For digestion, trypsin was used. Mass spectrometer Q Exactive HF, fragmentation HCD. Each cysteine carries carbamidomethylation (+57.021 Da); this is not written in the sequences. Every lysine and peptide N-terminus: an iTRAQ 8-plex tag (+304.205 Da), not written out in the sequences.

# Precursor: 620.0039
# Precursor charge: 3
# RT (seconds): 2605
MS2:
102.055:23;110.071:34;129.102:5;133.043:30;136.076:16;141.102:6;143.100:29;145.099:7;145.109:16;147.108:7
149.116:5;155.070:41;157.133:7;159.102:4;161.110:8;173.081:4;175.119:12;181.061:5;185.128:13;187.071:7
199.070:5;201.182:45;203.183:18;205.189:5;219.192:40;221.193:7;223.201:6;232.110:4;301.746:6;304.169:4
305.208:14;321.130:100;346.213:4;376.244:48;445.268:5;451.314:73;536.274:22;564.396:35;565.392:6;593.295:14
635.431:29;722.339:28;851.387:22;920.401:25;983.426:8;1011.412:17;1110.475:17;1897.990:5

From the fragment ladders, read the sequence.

The neutral mass calculated from the precursor m/z 620.0039 and charge 3+ is 1856.990 Da.

Reading the y ions from the C-terminus, with water plus a proton (19.018) as the start:
y1 451.314: +432.296 = K(+304.21)
y2 564.396: +113.082 = L/I
y3 635.431: +71.035 = A
Gap from the last y ion to MH+: 1222.57 = a gap of unknown composition

b series | from N-terminus | start H+ (1.007):
b1 376.244: +375.237 = A with the terminal +304.21
b2 536.274: +160.030 = C(+57.02)
b3 593.295: +57.021 = G
b4 722.339: +129.044 = E
b5 851.387: +129.048 = E
b6 1011.412: +160.025 = C(+57.02)
b7 1110.475: +99.063 = V

b 1110.475 plus y 635.431 differs from the neutral mass plus two protons by 113.10 = L/I

The matching sequence is ACGEECVIAIK, which has a calculated mass of 1856.995 Da. Telling L from I takes more than these masses.

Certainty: 0.99
Assignments:
mz,ion
451.314,y1
376.244,b1
564.396,y2
133.043,C(cam) immonium
635.431,y3
722.339,b4
102.055,E immonium
851.387,b5
536.274,b2
1110.475,b7
1011.412,b6
305.208,intact tag
593.295,b3